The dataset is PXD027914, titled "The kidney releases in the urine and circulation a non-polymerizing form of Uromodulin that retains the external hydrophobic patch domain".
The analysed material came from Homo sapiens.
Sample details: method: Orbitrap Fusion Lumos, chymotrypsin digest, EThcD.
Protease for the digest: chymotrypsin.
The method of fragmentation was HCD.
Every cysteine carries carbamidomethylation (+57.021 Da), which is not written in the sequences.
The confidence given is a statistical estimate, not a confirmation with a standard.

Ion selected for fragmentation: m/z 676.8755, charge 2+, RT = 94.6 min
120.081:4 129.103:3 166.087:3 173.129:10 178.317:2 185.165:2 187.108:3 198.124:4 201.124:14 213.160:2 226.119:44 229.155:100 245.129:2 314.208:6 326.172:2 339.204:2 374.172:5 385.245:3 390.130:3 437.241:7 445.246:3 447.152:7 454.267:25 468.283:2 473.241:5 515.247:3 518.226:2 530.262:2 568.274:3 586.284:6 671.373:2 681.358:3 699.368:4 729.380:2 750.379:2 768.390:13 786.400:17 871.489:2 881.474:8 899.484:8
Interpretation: TVIATDQGIPQPL
Est. probability: 99%
Mods: none; Calculated monoisotopic mass: 1351.7347 Da; Precursor error: +1.3 ppm; Share of listed intensity explained: 79%; Observed mass: 1351.736 Da
Identified fragments: a2 = 173.129, int(VI-CO) = 185.165, int(PQ-CO) = 198.124, b2 = 201.124, int(VI) = 213.160, int(PQ) = 226.119, y2 = 229.155, b3 = 314.208, y3-H2O = 339.204, b4 = 385.245, y4-NH3 = 437.241, y4 = 454.267, b5-H2O = 468.283, b7 = 729.380, b8-H2O = 768.390, b8 = 786.400, a9 = 871.489, b9-H2O = 881.474, b9 = 899.484